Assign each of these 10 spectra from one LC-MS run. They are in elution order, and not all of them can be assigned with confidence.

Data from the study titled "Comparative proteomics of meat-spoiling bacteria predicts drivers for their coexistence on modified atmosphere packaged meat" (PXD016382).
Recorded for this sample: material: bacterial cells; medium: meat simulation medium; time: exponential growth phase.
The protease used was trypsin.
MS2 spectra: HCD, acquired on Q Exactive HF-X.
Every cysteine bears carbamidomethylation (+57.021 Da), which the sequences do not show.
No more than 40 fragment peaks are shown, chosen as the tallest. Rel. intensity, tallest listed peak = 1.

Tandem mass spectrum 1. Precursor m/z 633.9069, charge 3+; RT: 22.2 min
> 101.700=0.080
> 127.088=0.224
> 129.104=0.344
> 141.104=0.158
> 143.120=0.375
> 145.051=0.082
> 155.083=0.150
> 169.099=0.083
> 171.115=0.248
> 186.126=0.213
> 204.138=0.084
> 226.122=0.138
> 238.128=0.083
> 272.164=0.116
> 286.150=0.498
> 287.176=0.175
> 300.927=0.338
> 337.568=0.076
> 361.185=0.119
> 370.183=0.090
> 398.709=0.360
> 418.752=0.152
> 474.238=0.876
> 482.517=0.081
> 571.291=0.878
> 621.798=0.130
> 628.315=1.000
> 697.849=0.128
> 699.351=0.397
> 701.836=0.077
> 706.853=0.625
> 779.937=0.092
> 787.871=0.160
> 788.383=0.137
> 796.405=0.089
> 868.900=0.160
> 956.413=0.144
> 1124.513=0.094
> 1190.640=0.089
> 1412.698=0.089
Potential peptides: unknown

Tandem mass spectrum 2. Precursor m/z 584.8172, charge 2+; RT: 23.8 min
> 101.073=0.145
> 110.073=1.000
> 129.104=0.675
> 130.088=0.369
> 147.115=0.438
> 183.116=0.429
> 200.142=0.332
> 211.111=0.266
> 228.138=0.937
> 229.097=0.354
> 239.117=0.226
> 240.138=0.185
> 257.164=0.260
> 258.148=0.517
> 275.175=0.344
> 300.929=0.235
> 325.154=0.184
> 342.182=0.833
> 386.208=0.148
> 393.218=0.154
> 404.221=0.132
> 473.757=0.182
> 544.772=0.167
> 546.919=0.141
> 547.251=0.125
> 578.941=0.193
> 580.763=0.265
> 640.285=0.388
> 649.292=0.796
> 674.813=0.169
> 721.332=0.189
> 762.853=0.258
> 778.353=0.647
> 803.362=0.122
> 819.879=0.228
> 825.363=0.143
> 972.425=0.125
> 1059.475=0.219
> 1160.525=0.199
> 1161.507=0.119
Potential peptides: unidentified

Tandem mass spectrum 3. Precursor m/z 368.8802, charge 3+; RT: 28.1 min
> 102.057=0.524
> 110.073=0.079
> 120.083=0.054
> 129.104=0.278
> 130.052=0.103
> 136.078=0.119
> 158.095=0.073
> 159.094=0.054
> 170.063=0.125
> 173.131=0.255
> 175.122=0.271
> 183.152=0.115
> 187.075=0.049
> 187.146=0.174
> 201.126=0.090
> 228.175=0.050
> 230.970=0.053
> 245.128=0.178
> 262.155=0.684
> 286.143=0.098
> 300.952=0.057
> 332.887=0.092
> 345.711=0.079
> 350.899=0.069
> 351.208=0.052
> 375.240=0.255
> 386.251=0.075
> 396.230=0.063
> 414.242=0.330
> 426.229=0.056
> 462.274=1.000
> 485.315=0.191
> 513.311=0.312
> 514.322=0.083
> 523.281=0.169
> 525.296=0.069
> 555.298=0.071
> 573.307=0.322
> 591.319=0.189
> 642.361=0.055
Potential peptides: no reliable match

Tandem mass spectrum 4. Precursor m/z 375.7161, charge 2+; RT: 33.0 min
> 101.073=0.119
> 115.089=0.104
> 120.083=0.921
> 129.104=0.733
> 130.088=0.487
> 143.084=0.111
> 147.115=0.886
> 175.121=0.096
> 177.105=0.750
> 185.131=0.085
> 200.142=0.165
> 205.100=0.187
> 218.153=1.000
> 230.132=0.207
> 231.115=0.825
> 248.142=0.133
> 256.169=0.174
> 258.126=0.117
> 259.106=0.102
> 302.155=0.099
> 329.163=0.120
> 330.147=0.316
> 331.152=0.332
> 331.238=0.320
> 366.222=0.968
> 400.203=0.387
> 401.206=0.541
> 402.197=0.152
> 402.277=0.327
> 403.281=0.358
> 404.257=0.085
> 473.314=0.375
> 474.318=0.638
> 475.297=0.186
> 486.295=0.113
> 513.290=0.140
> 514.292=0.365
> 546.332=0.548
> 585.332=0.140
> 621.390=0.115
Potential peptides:
* GFAASGLK: 35%
Ions assigned: 147.115 = y1; 404.257 = y4; 546.332 = y6; 205.100 = b2; 130.088 = y1-NH3; 258.126 = b3-H2O; 329.163 = b4-H2O; 177.105 = a2; 248.142 = a3; 120.083 = Imm-F

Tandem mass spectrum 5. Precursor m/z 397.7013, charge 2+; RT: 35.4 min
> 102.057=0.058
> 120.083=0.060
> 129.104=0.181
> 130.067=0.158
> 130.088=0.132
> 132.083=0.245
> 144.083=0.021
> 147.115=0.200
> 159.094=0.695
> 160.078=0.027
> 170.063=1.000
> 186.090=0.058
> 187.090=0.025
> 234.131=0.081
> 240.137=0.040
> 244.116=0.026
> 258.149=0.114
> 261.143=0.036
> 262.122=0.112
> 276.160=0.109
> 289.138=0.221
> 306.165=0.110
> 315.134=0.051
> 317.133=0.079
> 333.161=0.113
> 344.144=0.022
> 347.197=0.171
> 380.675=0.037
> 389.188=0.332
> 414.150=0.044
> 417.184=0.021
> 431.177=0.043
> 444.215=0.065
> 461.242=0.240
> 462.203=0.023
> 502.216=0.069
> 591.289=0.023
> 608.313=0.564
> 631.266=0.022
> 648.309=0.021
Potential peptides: no peptide assigned

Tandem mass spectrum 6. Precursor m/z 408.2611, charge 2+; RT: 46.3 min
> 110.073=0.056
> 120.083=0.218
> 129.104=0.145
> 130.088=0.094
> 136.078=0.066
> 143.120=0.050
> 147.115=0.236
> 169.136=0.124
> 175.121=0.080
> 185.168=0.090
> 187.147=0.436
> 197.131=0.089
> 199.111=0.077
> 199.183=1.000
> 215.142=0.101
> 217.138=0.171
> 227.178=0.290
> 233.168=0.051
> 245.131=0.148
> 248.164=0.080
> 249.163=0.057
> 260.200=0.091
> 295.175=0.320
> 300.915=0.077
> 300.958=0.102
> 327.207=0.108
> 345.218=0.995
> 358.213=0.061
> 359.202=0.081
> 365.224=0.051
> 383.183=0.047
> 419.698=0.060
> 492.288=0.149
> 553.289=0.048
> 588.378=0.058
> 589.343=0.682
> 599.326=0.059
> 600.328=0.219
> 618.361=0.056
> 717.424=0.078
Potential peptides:
* LLPFPTK: 90%
Modified residues: none
Cleavages seen: 5 of 6
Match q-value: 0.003
Protein's organism: Brochothrix thermosphacta
Residues whose order the peaks leave open: none
Ions assigned: 147.115 = y1; 248.164 = y2; 345.218 = y3; 492.288 = y4; 589.343 = y5; 295.175 = y5++; 227.178 = b2; 129.104 = y1-H2O; 130.088 = y1-NH3; 327.207 = y3-H2O; 199.183 = a2; 199.111 = internal PT; 217.138 = internal PF-CO; 245.131 = internal PF; 120.083 = Imm-F

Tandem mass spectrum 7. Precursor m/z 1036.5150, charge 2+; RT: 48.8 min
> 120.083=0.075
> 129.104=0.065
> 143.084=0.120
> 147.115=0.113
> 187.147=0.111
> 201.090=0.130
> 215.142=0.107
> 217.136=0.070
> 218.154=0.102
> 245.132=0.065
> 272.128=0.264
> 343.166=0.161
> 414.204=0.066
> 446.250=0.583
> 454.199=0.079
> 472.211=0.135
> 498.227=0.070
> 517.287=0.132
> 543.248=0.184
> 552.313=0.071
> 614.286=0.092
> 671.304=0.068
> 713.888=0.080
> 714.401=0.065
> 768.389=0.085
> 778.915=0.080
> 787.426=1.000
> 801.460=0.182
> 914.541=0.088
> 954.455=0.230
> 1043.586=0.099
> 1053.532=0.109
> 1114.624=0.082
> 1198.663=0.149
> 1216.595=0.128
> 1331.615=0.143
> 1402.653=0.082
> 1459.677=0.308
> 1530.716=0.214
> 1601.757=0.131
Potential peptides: not identified

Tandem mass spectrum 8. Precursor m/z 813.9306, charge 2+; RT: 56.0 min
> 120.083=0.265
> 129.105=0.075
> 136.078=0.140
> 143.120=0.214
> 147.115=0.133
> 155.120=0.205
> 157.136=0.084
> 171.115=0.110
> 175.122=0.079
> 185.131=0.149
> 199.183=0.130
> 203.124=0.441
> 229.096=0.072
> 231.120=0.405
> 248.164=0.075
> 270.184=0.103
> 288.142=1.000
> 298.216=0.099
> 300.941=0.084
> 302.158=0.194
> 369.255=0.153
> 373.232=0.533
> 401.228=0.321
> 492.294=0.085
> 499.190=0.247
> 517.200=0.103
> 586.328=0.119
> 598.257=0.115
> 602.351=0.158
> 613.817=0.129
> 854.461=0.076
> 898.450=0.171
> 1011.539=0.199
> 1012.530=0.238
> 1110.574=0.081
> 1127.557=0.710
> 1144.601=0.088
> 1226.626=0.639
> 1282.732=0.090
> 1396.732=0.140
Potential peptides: unknown

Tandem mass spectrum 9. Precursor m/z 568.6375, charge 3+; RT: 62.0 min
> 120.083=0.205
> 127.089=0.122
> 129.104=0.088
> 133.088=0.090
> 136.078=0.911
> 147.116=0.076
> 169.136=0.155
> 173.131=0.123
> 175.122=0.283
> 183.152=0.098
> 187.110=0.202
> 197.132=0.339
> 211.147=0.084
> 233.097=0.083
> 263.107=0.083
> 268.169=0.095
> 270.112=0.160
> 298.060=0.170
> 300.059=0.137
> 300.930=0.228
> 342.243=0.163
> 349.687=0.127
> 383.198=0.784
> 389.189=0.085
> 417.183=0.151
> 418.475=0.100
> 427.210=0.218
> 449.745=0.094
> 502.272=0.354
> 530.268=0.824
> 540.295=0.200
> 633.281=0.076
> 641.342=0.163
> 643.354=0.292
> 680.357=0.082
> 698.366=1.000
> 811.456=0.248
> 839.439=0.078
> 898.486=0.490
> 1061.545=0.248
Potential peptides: no reliable match

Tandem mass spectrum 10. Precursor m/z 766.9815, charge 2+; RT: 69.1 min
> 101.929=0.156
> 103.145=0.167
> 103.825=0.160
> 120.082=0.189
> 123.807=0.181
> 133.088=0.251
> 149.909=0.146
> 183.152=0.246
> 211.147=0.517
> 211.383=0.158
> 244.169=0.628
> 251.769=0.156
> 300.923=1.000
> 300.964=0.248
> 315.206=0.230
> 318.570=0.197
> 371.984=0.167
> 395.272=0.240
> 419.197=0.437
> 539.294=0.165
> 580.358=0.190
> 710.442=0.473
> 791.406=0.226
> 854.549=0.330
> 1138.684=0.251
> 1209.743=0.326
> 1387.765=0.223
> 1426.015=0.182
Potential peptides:
* IPLANAVIELALAPK: 90%
Modified residues: none
Cleavages seen: 8 of 14
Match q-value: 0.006
Residues whose order the peaks leave open: N5-A6, I8-L12, P14-K15
Ions assigned: 244.169 = y2; 315.206 = y3; 854.549 = y8; 1138.684 = y11; 1209.743 = y12; 710.442 = y14++; 211.147 = b2; 395.272 = b4; 580.358 = b6; 183.152 = a2